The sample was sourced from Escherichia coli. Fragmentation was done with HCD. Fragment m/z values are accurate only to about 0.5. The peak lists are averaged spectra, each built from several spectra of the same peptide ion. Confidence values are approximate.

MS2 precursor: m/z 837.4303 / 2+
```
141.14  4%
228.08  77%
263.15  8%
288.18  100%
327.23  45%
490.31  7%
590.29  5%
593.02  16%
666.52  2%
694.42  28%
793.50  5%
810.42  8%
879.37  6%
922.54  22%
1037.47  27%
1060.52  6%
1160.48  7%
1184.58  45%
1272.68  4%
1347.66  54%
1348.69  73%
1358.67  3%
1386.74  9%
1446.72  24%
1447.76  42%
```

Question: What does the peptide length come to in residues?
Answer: A total of 13 residues.

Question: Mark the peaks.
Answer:
- 288.18: y2+ +IR
- 694.42: y5+ +KYD
- 922.54: y7+ +LD
- 1037.47: y8+ +D
- 1184.58: y9+ +F
- 593.02: y9++
- 1347.66: y10+ +Y
- 1446.72: y11+ +V
- 228.08: b2+ +NI
- 327.23: b3+ +V
- 490.31: b4+ +Y
- 1386.74: b11+
- 1358.67: a11+

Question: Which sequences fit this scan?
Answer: NIVYFDLDKYDIR
Match probability: 99%

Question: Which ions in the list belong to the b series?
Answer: b2, b3, b4 and b11.

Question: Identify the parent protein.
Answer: Peptidoglycan-associated lipoprotein (pal, P0A912), residues 69 to 81.